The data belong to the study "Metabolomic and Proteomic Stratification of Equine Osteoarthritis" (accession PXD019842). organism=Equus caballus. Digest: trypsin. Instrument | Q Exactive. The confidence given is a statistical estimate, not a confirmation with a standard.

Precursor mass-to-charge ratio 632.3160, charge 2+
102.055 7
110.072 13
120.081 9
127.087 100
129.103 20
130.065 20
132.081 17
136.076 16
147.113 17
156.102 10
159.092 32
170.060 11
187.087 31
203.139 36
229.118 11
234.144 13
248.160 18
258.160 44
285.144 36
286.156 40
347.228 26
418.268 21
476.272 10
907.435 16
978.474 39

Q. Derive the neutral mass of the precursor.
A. (m/z − 1.00728) × 2 = 1262.617 Da.

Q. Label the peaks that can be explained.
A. immonium E at 102.055; y1-H2O at 129.103; y1 at 147.113; immonium W at 159.092; y2 at 234.144; a2 at 258.160; b2 at 286.156; y3 at 347.228; y4 at 418.268; y9 at 907.435; y10 at 978.474

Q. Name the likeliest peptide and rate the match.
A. VWASSDAEALSK
Assignment confidence: 98%

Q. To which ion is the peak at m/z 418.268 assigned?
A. The signal at m/z 418.268 is annotated y4: the last 4 residues (ALSK), charge 1+.

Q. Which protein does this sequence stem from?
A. Prothrombin (F2, F7BFJ1), residues 236 to 247.

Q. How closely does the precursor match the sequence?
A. Theoretical m/z = 632.3144, thus error = +2.5 ppm.